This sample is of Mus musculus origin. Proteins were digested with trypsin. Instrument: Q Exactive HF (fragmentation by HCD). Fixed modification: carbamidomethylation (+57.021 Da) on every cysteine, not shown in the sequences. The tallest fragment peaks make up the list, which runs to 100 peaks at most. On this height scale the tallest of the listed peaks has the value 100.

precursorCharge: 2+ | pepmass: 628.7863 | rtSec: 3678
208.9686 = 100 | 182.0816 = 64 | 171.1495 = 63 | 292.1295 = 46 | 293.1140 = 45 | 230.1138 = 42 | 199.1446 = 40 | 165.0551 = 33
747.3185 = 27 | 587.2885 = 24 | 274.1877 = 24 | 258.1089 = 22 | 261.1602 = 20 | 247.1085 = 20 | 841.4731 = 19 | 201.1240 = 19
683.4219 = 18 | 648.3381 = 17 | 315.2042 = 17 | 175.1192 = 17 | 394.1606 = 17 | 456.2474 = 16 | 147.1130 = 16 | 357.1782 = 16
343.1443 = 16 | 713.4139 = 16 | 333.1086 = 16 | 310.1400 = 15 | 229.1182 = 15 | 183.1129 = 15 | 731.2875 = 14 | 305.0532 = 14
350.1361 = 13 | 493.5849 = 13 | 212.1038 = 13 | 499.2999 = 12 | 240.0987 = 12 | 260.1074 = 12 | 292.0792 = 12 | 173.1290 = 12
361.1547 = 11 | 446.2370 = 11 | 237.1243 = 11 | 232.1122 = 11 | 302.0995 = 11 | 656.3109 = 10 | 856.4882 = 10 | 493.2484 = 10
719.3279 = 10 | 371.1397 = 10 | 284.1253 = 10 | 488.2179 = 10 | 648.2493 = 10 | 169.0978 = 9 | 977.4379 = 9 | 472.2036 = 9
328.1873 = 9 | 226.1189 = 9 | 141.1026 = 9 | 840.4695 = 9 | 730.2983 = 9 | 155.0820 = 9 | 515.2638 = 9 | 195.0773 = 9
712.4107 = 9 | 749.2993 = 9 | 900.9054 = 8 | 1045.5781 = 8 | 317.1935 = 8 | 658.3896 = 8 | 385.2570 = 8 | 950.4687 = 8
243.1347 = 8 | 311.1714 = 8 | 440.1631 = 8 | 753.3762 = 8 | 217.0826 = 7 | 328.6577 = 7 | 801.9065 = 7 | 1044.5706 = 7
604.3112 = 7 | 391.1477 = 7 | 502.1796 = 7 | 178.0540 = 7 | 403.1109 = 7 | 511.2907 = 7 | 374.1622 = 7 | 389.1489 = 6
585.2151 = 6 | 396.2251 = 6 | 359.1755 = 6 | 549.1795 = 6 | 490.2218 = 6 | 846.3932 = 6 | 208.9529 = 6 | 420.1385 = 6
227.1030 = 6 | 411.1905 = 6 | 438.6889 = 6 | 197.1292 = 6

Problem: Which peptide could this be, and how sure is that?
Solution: VVEQMCVTQY
Posterior probability: 99%

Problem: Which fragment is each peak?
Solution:
- y1, 182.0816
- y2, 310.1400
- y3, 411.1905
- b2, 199.1446
- b3, 328.1873
- b4, 456.2474
- b5, 587.2885
- b6, 747.3185
- b7, 846.3932
- y2-H2O, 292.1295
- y2-NH3, 293.1140
- y3-NH3, 394.1606
- b6-NH3, 730.2983
- a2, 171.1495
- a6, 719.3279
- int(CVT-H2O), 343.1443
- int(VEQ), 357.1782
- int(CVT), 361.1547
- int(EQM-H2O), 371.1397
- int(EQM), 389.1489
- int(MCV), 391.1477
- int(QMC), 420.1385
- int(VEQM), 488.2179
- int(EQMC), 549.1795

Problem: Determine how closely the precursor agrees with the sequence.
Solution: Using the theoretical m/z of 628.7861, one obtains an error of +0.3 ppm.

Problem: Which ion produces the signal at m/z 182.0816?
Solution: The m/z 182.0816 peak is y1, meaning the last residue (Y), charge 1+.

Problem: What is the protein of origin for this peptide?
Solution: Major prion protein (Prnp, P04925), residues 208 to 217; the same sequence is also encoded elsewhere (other genes: 1).

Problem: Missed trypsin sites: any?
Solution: It has none.